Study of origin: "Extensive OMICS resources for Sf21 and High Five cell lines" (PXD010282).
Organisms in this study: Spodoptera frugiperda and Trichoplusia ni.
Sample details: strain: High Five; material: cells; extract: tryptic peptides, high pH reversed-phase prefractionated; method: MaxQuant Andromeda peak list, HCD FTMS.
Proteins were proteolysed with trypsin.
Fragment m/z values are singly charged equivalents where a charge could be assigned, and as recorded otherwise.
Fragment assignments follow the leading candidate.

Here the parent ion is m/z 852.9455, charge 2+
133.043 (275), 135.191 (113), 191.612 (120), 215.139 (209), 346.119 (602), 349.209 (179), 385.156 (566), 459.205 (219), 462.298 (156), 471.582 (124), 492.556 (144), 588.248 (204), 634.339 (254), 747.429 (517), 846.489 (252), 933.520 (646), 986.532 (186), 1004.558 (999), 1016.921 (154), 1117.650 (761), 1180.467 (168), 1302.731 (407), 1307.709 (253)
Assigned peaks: 133.04 imm(C(cam)); 215.14 a(2); 346.12 int C[+57.0215]GQ; 349.21 y(3); 385.16 b(3)-H2O; 459.21 int LC[+57.0215]GQ; 462.30 y(4); 588.25 b(5); 634.34 y(6); 747.43 y(7); 846.49 y(8); 933.52 y(9); 1004.56 y(10); 1117.65 y(11); 1302.73 y(13)
Sequences that fit:
1) ELC[+57.0215]GQIASVIGDLTTK	very high
Modified residues: carbamidomethylation on C3 | Theoretical neutral mass: 1703.8764 Da | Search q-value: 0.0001 | Protein match: RNA helicase (LOC113498669, A0A7E5W1T2) | Location: 91-106 | Measured neutral mass: 1703.876 Da | Order not shown by the fragments: E1-C3, G4-Q5, G11-D12, T14-K16